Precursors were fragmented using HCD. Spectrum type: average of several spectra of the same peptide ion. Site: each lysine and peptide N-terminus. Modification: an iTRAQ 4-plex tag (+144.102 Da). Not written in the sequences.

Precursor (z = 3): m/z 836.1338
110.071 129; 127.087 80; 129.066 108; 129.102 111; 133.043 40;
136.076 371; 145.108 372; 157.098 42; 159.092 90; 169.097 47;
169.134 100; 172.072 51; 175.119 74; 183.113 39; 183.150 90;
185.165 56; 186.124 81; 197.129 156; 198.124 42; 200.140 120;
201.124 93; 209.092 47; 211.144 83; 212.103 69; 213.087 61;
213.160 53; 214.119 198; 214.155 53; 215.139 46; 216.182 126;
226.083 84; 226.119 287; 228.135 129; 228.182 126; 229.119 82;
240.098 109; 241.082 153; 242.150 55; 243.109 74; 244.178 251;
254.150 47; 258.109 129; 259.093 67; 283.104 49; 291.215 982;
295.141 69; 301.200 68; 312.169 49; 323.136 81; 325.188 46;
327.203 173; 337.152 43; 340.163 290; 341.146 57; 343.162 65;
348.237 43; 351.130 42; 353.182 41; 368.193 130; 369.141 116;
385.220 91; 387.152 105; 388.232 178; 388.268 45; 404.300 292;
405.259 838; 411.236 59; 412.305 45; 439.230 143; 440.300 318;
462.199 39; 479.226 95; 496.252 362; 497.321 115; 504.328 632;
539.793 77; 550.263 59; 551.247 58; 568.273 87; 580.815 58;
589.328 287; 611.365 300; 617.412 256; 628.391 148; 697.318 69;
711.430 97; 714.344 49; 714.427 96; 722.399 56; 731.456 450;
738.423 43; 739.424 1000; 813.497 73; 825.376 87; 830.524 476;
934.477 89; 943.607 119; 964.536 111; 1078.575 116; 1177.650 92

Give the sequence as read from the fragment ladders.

The precursor m/z of 836.1338 at charge 3+ translates to a neutral mass of 2505.380 Da.

Here is the y series, read from the C-terminus and starting from water plus a proton (19.018):
y1 291.215: +272.197 = K(+144.10)
y2 405.259: +114.044 = N
y3 504.328: +99.069 = V
y4 617.412: +113.084 = L/I
y5 731.456: +114.044 = N
y6 830.524: +99.068 = V
y7 943.607: +113.083 = L/I
From the final y ion to the whole peptide (MH+): 1562.78 = an unassigned stretch

The b-ion series, read from the N-terminus, with a start of 1.007 (one proton):
b1 244.178: +243.171 = V with the terminal +144.10
b3 440.300: +196.122 = a gap that fits P + V (order open)
b4 497.321: +57.021 = G
b5 611.365: +114.044 = N
b6 739.424: +128.059 = Q
b8 964.536: +225.112 = a gap that fits P + Q (order open)
b9 1078.575: +114.039 = N
b10 1177.650: +99.075 = V

Given the precursor mass, the b ion at 1177.650 and the y ion at 943.607 break bonds that are 386.14 apart: an unassigned stretch

Reading, N- to C-terminus: V<196.122>GNQ<225.112>NV<386.14>LVNLVNK (unresolved stretches are given as masses). L = Leu or Ile.

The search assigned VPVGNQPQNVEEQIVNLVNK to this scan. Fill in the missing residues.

PV accounts for the 196.122 gap (calc. 196.121).
PQ accounts for the 225.112 gap (calc. 225.111).
EEQ accounts for the 386.14 gap (calc. 386.144).
Whole peptide: calculated 2505.379 Da, measured 2505.380.

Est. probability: 0.99
Fragment matches: 129.102 = VG-CO internal | 145.108 = whole tag | 157.098 = VG internal | 169.134 = PV-CO internal | 172.072 = GN internal | 185.165 = IV-CO internal | 186.124 = NV-CO internal | 197.129 = PV internal | 198.124 = QP-CO internal | 200.140 = NL-CO internal | 201.124 = VE-CO internal | 213.160 = IV internal | 214.119 = NV internal | 214.155 = QI-CO internal | 216.182 = a1 | 226.119 = QP internal | 228.135 = NL internal | 229.119 = VE internal | 240.098 = EQ-H2O internal | 241.082 = EE-H2O internal | 242.150 = QI internal | 243.109 = NQ internal | 244.178 = b1 | 254.150 = PVG internal | 258.109 = EQ internal | 259.093 = EE internal | 291.215 = y1 | 327.203 = IVN internal | 340.163 = NQP internal | 343.162 = NVE internal | 368.193 = PVGN internal | 369.141 = EEQ-H2O internal | 387.152 = EEQ internal | 388.232 = y2-NH3 | 405.259 = y2 | 412.305 = a3 | 439.230 = PQNV internal | 440.300 = b3 | 496.252 = PVGNQ internal | 497.321 = b4 | 504.328 = y3 | 568.273 = PQNVE internal | 611.365 = b5 | 617.412 = y4 | 697.318 = PQNVEE internal | 711.430 = a6 | 714.427 = y5-NH3 | 722.399 = b6-NH3 | 731.456 = y5 | 739.424 = b6 | 813.497 = y6-NH3 | 830.524 = y6 | 943.607 = y7 | 964.536 = b8 | 1078.575 = b9 | 1177.650 = b10